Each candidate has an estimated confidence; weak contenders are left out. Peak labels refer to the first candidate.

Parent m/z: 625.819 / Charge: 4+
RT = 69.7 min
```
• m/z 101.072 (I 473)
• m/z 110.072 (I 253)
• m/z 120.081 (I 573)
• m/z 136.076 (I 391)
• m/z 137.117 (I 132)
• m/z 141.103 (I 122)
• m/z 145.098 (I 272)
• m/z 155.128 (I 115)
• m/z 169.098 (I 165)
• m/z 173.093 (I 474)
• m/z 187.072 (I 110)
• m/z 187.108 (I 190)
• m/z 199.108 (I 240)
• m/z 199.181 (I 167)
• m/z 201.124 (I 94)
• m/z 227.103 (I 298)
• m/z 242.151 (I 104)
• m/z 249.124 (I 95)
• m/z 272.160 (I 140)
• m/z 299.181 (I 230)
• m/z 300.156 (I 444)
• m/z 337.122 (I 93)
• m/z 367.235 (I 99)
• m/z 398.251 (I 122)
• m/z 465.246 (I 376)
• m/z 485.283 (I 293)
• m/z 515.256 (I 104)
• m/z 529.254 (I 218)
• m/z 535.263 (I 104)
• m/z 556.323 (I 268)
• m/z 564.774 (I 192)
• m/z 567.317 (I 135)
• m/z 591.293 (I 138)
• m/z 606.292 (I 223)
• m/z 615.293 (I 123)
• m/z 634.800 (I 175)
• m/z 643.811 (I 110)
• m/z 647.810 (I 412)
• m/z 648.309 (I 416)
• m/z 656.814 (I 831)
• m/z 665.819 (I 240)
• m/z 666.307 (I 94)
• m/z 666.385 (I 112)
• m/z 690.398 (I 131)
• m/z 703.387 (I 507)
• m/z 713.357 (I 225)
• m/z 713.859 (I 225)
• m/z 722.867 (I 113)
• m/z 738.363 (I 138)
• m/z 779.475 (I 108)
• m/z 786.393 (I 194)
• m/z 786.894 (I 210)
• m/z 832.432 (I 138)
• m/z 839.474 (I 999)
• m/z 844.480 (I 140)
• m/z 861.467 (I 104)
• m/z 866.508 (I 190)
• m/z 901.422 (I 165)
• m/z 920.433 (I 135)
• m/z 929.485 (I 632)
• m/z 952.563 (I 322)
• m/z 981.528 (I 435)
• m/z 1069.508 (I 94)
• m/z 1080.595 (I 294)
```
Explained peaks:
101.072 immonium Q
110.072 immonium H
120.081 immonium F
137.117 y1-H2O
145.098 int. AT-CO
155.128 y1
173.093 int. AT
187.108 a2
199.108 int. PE-CO
227.103 int. PE
242.151 int. IQ
299.181 y3
398.251 y4
465.246 y9²⁺
485.283 y5
529.254 b9²⁺
556.323 y6
564.774 b10²⁺
606.292 b11-H2O²⁺
615.293 b11²⁺
656.814 b12-H2O²⁺
665.819 b12²⁺
703.387 y7
713.357 b13-H2O²⁺
713.859 b13-H2O²⁺ 13C
786.393 b14²⁺
786.894 b14²⁺ 13C
832.432 y8
920.433 b8
929.485 y9
Putative peptide: DVFHNHGIHATTIQPEFASVGSK(+8.01)
Confidence: 0.99
Modifications: a heavy SILAC label on K23 | Chemical formula: C105[13C]6H166N30[15N]2O34 | Calculated monoisotopic mass: 2499.2386 Da | Matched intensity: 55% | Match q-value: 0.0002 | Source protein: Proton-coupled zinc antiporter SLC30A1 (SLC30A1, Q9Y6M5) | Measured neutral mass: 2499.247 Da | Order taken from the database: D1-I8, I13-Q14, G21-S22

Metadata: Material from Homo sapiens was analysed. Sample conditions: strain: SNU-16; material: cells; health: stomach cancer; fraction: fraction 6. enzyme=trypsin. MS/MS on Q Exactive, fragmentation by HCD.